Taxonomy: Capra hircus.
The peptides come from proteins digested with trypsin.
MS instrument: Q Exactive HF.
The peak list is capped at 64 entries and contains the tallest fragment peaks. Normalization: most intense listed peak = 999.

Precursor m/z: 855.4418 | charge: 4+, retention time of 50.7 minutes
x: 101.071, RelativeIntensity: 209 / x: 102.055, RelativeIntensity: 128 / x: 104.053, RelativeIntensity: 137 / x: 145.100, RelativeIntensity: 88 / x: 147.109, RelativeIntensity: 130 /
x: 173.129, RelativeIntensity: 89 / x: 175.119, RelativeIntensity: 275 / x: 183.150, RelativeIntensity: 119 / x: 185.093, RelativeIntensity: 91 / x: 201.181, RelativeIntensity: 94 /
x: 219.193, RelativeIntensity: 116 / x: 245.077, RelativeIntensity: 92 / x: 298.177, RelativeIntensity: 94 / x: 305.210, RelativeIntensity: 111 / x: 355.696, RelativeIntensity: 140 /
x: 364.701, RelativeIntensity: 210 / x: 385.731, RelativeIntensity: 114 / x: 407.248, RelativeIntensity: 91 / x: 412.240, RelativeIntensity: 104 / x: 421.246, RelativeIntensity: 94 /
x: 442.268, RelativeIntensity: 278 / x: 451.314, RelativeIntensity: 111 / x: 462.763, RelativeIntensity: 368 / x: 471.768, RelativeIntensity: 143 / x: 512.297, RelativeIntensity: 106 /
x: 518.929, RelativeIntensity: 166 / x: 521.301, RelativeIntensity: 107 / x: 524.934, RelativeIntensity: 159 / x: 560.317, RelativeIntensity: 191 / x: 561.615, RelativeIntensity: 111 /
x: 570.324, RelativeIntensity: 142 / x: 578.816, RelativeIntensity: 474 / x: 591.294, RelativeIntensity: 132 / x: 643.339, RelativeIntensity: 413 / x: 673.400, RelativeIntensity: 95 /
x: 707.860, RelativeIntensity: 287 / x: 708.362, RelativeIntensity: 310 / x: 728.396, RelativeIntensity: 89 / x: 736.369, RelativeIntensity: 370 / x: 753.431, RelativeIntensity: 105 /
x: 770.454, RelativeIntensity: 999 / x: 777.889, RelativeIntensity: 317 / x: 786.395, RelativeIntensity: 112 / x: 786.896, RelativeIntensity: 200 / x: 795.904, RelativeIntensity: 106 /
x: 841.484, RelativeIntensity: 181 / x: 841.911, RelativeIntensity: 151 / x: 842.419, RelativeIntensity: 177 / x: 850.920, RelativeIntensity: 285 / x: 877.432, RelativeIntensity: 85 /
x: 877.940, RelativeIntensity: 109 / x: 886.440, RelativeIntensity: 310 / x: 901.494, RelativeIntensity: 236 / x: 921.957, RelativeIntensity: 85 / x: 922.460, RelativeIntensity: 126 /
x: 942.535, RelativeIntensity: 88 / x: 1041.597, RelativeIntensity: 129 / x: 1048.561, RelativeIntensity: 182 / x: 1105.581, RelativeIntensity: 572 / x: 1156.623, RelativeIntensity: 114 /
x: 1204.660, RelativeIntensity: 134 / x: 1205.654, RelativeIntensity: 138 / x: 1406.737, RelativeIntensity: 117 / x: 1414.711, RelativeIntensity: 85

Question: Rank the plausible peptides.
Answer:
- (+304.21)-HQGTITVDEEGTQAAAVTTVGFMPLSAQVR, 99%

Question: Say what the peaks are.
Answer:
ion	m/z
immonium Q	101.07
immonium E	102.06
immonium M	104.05
y1	175.12
internal DE	245.08
internal PLS	298.18
intact tag	305.21
b4-H2O^2	355.70
b4^2	364.70
y7^2	385.73
b5-H2O^2	412.24
b5^2	421.25
b1	442.27
b6-H2O^2	462.76
b6^2	471.77
b7-H2O^2	512.30
b7^2	521.30
y5	560.32
b2	570.32
b8^2	578.82
b9^2	643.34
y6	673.40
b10^2	707.86
b10^2 M+1	708.36
b4	728.40
b11^2	736.37
y7-NH3	753.43
y7	770.45
b12-H2O^2	777.89
b12^2	786.90
b5	841.48
b13-H2O^2	841.91
b13-NH3^2	842.42
b13^2	850.92
b14-H2O^2	877.43
b14-NH3^2	877.94
b14^2	886.44
y8	901.49
b15^2	921.96
b15^2 M+1	922.46
b6	942.54
b7	1041.60
y9	1048.56
y10	1105.58
b8	1156.62
y11	1204.66
y11 M+1	1205.65
y13	1406.74
b10	1414.71

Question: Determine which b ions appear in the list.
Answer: b1, b2, b4, b5, b6, b7, b8, b9, b10, b11, b12, b13, b14 and b15.